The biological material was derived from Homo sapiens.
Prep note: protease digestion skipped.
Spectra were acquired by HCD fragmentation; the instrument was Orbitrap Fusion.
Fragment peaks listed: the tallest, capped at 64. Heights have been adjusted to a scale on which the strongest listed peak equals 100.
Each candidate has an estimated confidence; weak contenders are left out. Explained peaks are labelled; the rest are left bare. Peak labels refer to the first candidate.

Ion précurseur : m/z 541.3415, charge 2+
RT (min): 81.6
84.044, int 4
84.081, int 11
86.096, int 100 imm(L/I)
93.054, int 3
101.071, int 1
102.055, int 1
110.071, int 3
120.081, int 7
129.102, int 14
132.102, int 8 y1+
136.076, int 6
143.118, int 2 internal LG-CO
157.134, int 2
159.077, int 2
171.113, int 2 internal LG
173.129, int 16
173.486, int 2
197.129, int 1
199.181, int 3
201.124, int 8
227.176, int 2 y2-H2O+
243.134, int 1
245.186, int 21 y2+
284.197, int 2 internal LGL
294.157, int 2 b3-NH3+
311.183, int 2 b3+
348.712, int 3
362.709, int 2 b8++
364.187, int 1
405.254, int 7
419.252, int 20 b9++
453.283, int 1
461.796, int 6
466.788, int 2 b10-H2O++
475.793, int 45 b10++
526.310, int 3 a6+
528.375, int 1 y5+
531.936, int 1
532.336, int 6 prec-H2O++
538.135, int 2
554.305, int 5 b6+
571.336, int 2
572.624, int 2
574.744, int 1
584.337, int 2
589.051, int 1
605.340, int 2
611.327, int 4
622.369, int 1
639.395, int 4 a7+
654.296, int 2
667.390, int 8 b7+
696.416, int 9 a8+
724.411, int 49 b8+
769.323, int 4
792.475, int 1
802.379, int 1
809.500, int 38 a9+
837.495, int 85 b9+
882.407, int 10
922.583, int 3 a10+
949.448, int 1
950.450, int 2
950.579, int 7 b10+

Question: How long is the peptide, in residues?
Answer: Peptide length = 11 residues.

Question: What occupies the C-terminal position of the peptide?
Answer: Residue: leucine or isoleucine (L/I).

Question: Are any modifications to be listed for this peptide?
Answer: None.

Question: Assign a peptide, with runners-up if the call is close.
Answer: GPRTAALGLLL (prob. 99%)

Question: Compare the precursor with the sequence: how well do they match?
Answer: Expected m/z 541.3400; deviation +2.7 ppm.

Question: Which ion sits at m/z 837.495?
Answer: m/z 837.495 is assigned as b9+, that is, the first 9 residues (GPRTAALGL), charge 1+.